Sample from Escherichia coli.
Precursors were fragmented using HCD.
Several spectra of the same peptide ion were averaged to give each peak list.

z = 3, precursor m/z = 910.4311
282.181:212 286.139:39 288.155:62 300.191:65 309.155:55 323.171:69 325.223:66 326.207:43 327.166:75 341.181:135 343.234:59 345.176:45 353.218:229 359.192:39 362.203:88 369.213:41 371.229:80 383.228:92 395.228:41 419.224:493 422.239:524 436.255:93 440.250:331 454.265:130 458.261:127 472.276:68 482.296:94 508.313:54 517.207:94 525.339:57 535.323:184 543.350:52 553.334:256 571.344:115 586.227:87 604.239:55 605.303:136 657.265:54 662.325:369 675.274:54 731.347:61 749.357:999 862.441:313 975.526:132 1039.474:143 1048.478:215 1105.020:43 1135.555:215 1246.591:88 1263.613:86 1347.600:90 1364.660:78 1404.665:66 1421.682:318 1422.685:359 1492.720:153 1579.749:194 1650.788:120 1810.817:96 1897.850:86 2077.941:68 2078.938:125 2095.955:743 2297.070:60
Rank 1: VATVSLPRS[Phospho]CAAAGTEC[Carbamidomethyl]LISGWGNTK, 75%; or VATVSLPRSCAAAGT[Phospho]EC[Carbamidomethyl]LISGWGNTK, 20%
These differ only in where the modification sits.
Peak annotations for the leading candidate: int. VSL-H2O at 282.18 | int. TVS at 288.16 | int. VSL at 300.19 | a4 at 343.23 | y3-NH3 at 345.18 | b4-H2O at 353.22 | int. ATVS at 359.19 | y3 at 362.20 | b4 at 371.23 | y4 at 419.22 | b5-H2O at 440.25 | b5 at 458.26 | a6 at 543.35 | b6-H2O at 553.33 | b6 at 571.34 | y5 at 605.30 | y6 at 662.33 | y7-H2O at 731.35 | y7 at 749.36 | y8 at 862.44 | y9 at 975.53 | y10 at 1135.56 | y11-H2O at 1246.59 | b14-NH3 at 1347.60 | y13-H2O at 1404.67